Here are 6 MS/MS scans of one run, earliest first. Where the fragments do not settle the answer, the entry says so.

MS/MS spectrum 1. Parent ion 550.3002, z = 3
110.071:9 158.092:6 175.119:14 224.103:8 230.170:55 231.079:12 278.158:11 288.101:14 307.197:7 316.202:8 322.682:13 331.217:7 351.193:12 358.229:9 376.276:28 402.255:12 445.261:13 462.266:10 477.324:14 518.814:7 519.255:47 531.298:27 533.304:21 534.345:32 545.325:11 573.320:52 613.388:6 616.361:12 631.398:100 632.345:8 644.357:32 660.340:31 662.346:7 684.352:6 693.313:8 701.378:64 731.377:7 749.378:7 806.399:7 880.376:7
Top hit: (+229.16)-AGGSAAGDGRQDK(+229.16) as its M+1 isotope - 65% / something unlisted - 35%
Fragment assignments: b(7) 701.378, tag ion 230.170, b(5) 573.320, b(6) 644.357, y(1) 376.276, a(6) 616.361, a(5) 545.325, b(2) 358.229

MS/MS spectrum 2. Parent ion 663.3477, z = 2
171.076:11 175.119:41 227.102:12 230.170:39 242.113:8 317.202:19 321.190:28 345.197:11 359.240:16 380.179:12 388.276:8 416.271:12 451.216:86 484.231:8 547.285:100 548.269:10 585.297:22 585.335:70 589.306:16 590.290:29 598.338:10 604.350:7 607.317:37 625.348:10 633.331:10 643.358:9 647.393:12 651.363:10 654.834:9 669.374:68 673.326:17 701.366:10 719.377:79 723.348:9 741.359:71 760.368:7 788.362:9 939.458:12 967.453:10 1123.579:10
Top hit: (+229.16)-SVTSDPELAR plus a sodium ion in place of a proton (+21.982 Da), site not determined - 90%
Fragment assignments: b(5) 741.359, y(5) 585.335, y(1) 175.119, tag ion 230.170, b(1) 317.202, y(3) 359.240, b(2) 416.271, a(7) 939.458, b(7) 967.453, b(5)-H2O 723.348, precursor-NH3++ 654.834, a(2) 388.276, b(4) 604.350

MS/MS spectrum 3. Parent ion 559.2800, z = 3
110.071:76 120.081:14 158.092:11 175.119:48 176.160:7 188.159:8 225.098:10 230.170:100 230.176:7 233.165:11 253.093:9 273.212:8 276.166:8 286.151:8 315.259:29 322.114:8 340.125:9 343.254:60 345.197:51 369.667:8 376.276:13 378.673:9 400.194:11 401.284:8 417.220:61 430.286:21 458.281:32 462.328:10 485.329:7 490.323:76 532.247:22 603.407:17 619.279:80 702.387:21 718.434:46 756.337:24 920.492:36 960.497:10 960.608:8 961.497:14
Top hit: (+229.16)-IFIDSDHSDNQR - 99%
Elemental formula: C68[13C]4H111N20[15N]O25
Calculated mass: 1674.8165 Da
Mass error: +1.0 ppm
Fragment assignments: tag ion 230.170, y(5) 619.279, b(2) 490.323, imm(H) 110.071, y(3) 417.220, b(1) 343.254, y(1) 175.119, b(4) 718.434, b(6) 920.492, a(1) 315.259, y(6) 756.337, y(4) 532.247, b(3) 603.407, imm(F) 120.081, y(3)-NH3 400.194, y(1)-NH3 158.092, a(2) 462.328, internal-HS 225.098, y(6)++ 378.673, internal-SDH 340.125, internal-DH 253.093, y(6)-H2O++ 369.667, y(2)-NH3 286.151, internal-SDH-H2O 322.114

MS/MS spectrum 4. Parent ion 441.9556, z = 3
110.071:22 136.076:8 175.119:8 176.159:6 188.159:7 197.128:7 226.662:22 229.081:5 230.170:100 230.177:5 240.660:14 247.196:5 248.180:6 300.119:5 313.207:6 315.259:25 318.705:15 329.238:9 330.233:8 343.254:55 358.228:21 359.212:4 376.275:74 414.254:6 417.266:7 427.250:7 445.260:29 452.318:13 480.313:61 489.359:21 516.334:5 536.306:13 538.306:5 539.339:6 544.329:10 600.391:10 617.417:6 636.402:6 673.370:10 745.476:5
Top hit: (+229.16)-IHVGAQLK(+229.16) - 99%
Elemental formula: C55[13C]8H108N14[15N]2O14
Calculated mass: 1322.8440 Da
Mass error: +0.7 ppm
Fragment assignments: tag ion 230.170, y(1) 376.275, b(2) 480.313, b(1) 343.254, a(1) 315.259, imm(H) 110.071, y(2) 489.359, b(4)++ 318.705, b(2)++ 240.660, a(2) 452.318, y(3)-NH3 600.391, b(4) 636.402, y(3) 617.417, y(5) 745.476

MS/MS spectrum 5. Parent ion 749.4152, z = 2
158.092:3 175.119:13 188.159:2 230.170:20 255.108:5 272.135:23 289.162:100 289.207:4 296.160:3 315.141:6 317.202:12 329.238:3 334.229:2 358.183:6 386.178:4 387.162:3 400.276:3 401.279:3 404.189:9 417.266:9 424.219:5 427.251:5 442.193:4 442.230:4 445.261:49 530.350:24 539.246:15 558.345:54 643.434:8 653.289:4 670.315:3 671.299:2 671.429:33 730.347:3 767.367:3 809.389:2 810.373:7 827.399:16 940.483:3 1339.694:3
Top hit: (+229.16)-SQLLPPTQN(+0.98)NR - 99%
Elemental formula: C61[13C]4H109N18[15N]O21
Calculated mass: 1496.8150 Da
Mass error: +0.6 ppm
Fragment assignments: y(2) 289.162, b(3) 558.345, b(2) 445.261, b(4) 671.429, a(3) 530.350, y(2)-NH3 272.135, tag ion 230.170, y(7) 827.399, internal-PPTQN(+0.98) 539.246, y(1) 175.119, b(1) 317.202, a(2) 417.266, y(3) 404.189, a(4) 643.434, y(7)-NH3 810.373, internal-PPTQ 424.219, b(2)-H2O 427.251, a(1) 289.207, internal-PTQN(+0.98) 442.193, y(3)-H2O 386.178, internal-PPTQN(+0.98)N 653.289, y(3)-NH3 387.162, internal-PPT 296.160, y(6) 730.347, y(8) 940.483, y(1)-NH3 158.092, y(7)-H2O 809.389

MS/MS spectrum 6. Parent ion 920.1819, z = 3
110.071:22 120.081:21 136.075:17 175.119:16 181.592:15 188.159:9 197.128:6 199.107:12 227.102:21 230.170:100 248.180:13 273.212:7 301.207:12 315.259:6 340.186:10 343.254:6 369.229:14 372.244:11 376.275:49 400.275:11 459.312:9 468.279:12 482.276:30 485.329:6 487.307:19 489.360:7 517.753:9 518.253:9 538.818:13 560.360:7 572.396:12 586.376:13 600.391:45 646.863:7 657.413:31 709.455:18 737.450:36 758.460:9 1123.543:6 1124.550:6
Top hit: (+229.16)-GISLHPELFSIDNGLLTPTM(+15.99)K(+229.16) as its M+1 isotope - 70% / (+229.16)-GISLHPELFSIDNGLLTP(+15.99)TMK(+229.16) as its M+1 isotope - 20%
Fragment assignments, taking the likeliest candidate: tag ion 230.170, y(1) 376.275, b(4) 600.391, b(5) 737.450, y(4)-CH4SO 657.413, b(7)++ 482.276, imm(H) 110.071, internal-PE 227.102, imm(F) 120.081, b(3) 487.307, a(5) 709.455, b(5)++ 369.229, b(8)++ 538.818, a(4) 572.396, y(6)++ 468.279, internal-TP 199.107, b(2) 400.275, internal-PEL 340.186, y(5)-CH4SO 758.460, a(3) 459.312, b(10)-H2O++ 646.863, y(3)-CH4SO 560.360

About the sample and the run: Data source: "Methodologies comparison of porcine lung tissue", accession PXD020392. The sample was sourced from Sus scrofa domesticus. Lung proteins extracted by boiling in SDS/NP-40 lysis buffer, BCA and in-gel quantitation, TMT 11-plex labelling, peptide fractionation, Orbitrap LC-MS with MS2, SPS-MS3 or RTS-MS3 acquisition. Recorded for this sample: material: lung tissue; tmt mix: control and hydrogen sulfide inhalation lung samples; fraction: fraction 4. enzyme=trypsin. Instrument: Orbitrap Fusion Lumos (fragmentation by HCD).